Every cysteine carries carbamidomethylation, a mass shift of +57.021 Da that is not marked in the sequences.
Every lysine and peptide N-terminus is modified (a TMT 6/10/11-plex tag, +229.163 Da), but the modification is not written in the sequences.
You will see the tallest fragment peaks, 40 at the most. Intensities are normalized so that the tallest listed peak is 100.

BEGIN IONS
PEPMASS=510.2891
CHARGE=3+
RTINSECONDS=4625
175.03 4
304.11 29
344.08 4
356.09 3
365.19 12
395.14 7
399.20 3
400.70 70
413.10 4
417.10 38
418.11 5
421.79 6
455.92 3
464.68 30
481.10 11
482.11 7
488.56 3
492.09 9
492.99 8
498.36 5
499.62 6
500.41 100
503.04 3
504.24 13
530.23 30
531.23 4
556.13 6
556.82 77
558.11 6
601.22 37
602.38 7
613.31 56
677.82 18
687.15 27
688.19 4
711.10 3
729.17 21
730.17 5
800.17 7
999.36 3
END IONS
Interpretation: AGAEELQALLER
Confidence in the match: high
Modified residues: only the fixed ones
Elemental formula: C63[13C]4H114N17[15N]O22
Theoretical neutral mass: 1527.8460 Da
Mass error: -0.3 ppm
Intensity explained: 88%
Bonds covered: 8 of 11
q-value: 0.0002
Taxon: Mus musculus
Order not fixed by the main ion series: A1-E4
Fragment ions: b8(2+) at 500.41, b9(2+) at 556.82, b6(2+) at 400.70, b10(2+) at 613.31, y3 at 417.10, y5 at 601.22, b7(2+) at 464.68, y4 at 530.23, y2 at 304.11, b5 at 687.15, y6 at 729.17, b11(2+) at 677.82, precursor-H2O(3+) at 504.24, y6(2+) at 365.19, y5+i at 602.38, b6 at 800.17, b4 at 558.11, y7(2+) at 421.79, y3+i at 418.11, y6+i at 730.17, y1 at 175.03, y4+i at 531.23, b5+i at 688.19, y3-H2O at 399.20, b8 at 999.36, y6-H2O(2+) at 356.09

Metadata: The sample was sourced from Mus musculus. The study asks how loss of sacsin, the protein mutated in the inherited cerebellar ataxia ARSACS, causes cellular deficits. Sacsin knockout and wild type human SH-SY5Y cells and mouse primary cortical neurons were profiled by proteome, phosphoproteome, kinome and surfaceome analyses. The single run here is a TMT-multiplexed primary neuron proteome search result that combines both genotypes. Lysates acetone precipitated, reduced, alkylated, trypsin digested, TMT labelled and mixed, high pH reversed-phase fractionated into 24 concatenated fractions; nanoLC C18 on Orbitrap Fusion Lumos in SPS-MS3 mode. Proteins were digested with trypsin. Fragmentation: CID. The fragment scans are low resolution (about ±0.5 m/z).